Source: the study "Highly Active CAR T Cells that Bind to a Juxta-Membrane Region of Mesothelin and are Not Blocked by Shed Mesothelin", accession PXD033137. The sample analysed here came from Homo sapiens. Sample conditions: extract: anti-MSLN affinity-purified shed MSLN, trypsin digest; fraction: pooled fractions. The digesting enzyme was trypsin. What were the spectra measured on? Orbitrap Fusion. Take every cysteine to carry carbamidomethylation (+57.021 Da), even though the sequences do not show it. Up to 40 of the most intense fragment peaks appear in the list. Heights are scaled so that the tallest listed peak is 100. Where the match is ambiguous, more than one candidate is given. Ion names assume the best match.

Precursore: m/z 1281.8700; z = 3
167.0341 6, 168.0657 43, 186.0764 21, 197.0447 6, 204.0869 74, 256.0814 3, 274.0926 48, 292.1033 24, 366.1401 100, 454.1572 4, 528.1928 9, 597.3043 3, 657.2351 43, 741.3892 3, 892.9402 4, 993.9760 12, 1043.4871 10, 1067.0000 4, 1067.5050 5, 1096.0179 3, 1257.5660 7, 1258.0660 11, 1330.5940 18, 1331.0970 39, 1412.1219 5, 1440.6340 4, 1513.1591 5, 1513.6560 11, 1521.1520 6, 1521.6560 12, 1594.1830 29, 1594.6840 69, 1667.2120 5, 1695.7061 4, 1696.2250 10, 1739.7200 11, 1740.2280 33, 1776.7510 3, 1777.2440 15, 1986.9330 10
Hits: no confident match
Observed mass: 3842.588 Da